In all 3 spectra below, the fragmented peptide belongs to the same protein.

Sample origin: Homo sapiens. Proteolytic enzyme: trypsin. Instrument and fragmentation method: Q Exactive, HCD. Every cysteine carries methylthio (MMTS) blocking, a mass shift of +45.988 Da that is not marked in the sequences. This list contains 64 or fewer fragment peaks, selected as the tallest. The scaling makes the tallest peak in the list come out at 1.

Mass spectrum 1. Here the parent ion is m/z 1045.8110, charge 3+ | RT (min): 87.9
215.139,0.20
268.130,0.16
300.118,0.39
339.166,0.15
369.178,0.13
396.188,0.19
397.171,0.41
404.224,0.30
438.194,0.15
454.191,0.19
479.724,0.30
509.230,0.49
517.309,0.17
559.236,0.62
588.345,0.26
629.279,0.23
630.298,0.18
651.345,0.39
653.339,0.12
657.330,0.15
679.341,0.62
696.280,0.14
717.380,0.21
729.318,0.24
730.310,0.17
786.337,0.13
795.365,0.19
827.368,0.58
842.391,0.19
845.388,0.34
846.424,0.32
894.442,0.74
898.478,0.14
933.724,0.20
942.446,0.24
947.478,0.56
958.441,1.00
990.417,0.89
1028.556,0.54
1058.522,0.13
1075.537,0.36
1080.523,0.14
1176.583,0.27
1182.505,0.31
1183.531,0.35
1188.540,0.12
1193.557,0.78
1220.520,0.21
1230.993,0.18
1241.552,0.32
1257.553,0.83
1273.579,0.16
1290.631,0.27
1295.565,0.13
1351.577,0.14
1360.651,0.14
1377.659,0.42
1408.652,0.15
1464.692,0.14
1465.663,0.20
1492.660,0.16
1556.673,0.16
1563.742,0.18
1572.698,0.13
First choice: EIEESKEPGVEDTEWSNTQTEEAIQTR
Posterior probability: 0.99
Fragment ions: 215.139 [a2], 404.224 [y3], 517.309 [y4], 588.345 [y5], 845.388 [b7], 846.424 [y7], 942.446 [b8], 947.478 [y8], 1075.537 [y9], 1080.523 [b10-18], 1176.583 [y10], 1290.631 [y11], 1377.659 [y12], 1563.742 [y13], 1572.698 [b14]

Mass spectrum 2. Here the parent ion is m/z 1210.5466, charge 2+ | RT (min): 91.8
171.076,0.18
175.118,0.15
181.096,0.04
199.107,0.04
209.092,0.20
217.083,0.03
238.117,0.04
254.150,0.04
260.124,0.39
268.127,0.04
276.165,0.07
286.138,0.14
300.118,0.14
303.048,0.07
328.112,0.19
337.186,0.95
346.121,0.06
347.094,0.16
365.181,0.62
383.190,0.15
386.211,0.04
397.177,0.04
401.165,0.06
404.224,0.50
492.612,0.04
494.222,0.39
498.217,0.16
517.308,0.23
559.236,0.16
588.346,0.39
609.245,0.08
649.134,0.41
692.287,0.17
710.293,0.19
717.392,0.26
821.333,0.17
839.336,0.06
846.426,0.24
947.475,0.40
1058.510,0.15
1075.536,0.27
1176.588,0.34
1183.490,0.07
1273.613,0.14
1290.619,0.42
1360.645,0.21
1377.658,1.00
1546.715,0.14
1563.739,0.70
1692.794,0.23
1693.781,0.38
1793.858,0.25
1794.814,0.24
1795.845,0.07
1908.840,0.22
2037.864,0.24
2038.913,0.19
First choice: EPGVEDTEWSNTQTEEAIQTR
Posterior probability: 0.99
Fragment ions: 175.118 [y1], 199.107 [a2], 209.092 [b2-18], 217.083 [internal-DT], 254.150 [internal-PGV], 268.127 [internal-GVE-18], 276.165 [y2], 286.138 [internal-GVE], 328.112 [internal-EDT-18], 346.121 [internal-EDT], 365.181 [b4-18], 383.190 [b4], 386.211 [y3-18], 401.165 [internal-GVED], 404.224 [y3], 494.222 [b5-18], 498.217 [internal-PGVED], 517.308 [y4], 588.346 [y5], 609.245 [b6-18], 710.293 [b7-18], 717.392 [y6], 839.336 [b8-18], 846.426 [y7], 947.475 [y8], 1058.510 [y9-17], 1075.536 [y9], 1176.588 [y10], 1273.613 [y11-17], 1290.619 [y11], 1360.645 [y12-17], 1377.658 [y12], 1546.715 [y13-17], 1563.739 [y13], 1692.794 [y14], 1793.858 [y15], 1908.840 [y16], 2037.864 [y17]

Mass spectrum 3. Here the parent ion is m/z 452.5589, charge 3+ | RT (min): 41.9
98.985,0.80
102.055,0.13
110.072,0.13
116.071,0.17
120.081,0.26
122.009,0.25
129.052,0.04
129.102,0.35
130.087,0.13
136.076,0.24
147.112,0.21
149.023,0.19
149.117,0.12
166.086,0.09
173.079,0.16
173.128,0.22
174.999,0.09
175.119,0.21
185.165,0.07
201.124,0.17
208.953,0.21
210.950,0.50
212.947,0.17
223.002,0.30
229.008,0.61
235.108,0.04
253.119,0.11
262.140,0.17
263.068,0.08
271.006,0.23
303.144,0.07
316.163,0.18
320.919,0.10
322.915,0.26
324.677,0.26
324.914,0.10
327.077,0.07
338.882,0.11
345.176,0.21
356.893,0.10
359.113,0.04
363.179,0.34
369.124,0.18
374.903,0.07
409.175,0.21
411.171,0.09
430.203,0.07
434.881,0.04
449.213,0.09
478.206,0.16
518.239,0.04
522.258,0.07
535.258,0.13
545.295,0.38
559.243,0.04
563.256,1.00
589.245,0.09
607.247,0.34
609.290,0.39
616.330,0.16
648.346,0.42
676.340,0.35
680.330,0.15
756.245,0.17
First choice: YRENIASLM[Oxidation]DK
Posterior probability: 0.99
Fragment ions: 102.055 [imm(E)], 129.102 [y1-18], 130.087 [y1-17], 136.076 [imm(Y)], 147.112 [y1], 253.119 [y4-17^2], 262.140 [y2], 303.144 [b2-17], 345.176 [y3-64], 409.175 [y3], 449.213 [b3], 522.258 [y4], 535.258 [a4], 545.295 [y5-64], 563.256 [b4], 609.290 [y5], 616.330 [y6-64], 648.346 [a5], 676.340 [b5], 680.330 [y6]

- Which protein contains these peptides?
  Serine/threonine-protein kinase VRK1 (VRK1, Q99986).

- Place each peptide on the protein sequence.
  YRENIASLMDK (278-288), EIEESKEPGVEDTEWSNTQTEEAIQTR (361-387), EPGVEDTEWSNTQTEEAIQTR (367-387).

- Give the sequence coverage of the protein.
  38/396 residues (10%).